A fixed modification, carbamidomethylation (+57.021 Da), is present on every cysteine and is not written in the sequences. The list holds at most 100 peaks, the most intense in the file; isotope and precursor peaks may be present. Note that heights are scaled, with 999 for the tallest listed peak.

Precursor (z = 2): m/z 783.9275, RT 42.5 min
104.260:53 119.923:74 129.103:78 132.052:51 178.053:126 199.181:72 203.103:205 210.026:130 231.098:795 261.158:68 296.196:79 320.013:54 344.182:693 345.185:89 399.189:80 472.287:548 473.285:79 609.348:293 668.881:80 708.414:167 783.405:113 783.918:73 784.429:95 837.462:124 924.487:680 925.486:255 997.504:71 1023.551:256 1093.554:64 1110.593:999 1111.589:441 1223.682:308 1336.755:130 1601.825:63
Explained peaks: y4 472.287 | y5 +H 609.348 | y6 +V 708.414 | y7 +E 837.462 | y8 +S 924.487 | y9 +V 1023.551 | y10 +S 1110.593 | y11 +I 1223.682 | y12 +L 1336.755 | y12(2+) 668.881 | b2 +TE 231.098 | b3 +L 344.182 | y10-17 1093.554 | a2 203.103 | b3 isotope 345.185 | y8 isotope 925.486 | y10 isotope 1111.589
Peptide: TELISVSEVHPSRL
Confidence in the match: 0.99
Close rivals: nothing close
Modified residues: none
Elemental formula: C68H115N19O23
Theoretical neutral mass: 1565.8413 Da
Mass error: -0.6 ppm
Explained intensity: 82%
Backbone bonds with an ion: 9 of 13
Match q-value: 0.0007
Taxon: Homo sapiens
Observed mass: 1565.840 Da
Specificity: one end was not made by the enzyme

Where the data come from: Proteins were cut into peptides with trypsin. Instrument: Q Exactive, HCD.